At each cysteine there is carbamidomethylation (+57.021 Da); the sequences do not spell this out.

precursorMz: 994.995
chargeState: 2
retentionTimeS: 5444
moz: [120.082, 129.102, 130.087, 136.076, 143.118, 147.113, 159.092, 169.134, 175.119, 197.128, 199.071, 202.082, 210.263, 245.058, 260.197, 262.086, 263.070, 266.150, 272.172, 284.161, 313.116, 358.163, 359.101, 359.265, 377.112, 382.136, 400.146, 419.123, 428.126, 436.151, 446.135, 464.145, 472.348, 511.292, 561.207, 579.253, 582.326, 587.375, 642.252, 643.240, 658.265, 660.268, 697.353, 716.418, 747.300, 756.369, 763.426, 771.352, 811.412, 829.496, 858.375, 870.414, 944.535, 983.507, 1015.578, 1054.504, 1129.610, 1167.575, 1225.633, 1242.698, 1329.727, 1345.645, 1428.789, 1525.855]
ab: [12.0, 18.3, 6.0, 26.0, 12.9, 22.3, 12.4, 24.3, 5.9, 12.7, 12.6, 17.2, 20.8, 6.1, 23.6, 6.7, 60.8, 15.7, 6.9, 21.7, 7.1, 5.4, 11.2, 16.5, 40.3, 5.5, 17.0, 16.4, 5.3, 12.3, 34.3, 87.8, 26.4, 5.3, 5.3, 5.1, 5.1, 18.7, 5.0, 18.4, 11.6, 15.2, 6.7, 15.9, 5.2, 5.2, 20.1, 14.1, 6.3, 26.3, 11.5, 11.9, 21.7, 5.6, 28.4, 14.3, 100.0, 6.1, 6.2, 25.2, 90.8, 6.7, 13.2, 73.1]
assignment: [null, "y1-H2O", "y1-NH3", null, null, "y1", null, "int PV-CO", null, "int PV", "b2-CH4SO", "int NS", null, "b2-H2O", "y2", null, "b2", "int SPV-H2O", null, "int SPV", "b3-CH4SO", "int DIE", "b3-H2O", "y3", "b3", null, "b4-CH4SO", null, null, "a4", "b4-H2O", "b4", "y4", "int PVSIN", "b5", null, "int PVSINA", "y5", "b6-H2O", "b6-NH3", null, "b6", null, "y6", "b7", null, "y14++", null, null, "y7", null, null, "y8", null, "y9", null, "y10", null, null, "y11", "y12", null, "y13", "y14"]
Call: M(ox)DNSPVSINADIEDLVIK - 99%
Modified residues: oxidation on M1
Calculated monoisotopic mass: 1987.9772 Da
Source protein: CBS domain-containing protein (CD630_13560, Q18BL8)
Position in protein: 82-99
Organism: Clostridioides difficile
Residues the ladder does not order: M1-D2

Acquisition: Sample species: Clostridioides difficile 630. The sample: strain: 630; material: spores; extract: total spore proteins, urea 8 M. The digesting enzyme was trypsin. Setup: Q Exactive HF, HCD.